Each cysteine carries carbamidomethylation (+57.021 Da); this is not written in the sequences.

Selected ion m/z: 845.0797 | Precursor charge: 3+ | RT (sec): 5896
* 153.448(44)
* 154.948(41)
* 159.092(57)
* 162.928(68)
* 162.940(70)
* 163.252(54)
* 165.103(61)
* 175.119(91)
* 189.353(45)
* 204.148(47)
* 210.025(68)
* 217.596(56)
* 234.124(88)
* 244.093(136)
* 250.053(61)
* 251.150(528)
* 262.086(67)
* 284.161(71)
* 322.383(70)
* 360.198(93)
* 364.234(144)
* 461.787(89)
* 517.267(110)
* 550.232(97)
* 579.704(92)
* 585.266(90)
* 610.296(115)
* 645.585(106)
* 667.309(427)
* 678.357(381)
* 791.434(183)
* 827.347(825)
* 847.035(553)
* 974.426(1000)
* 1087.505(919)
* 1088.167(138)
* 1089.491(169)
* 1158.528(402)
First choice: LHIAQDINQDNLALFCGSYNAR
Assignment confidence: 0.99
Monoisotopic mass: 2532.2180 Da; Share of listed intensity explained: 70%; Cleavages seen: 13 of 21; Measured neutral mass: 2532.217 Da
Peak identities: 974.426 y8, 1087.505 y9, 827.347 y7, 251.150 b2, 667.309 y6, 1158.528 y10, 678.357 b6, 791.434 b7, 364.234 b3, 244.093 int(QD), 610.296 y5, 517.267 b9++, 360.198 y3, 175.119 y1

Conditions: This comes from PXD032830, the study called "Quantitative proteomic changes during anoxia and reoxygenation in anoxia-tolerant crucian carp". The sample: organism: Carassius carassius. Digested with trypsin. Instrument for these spectra: Q Exactive.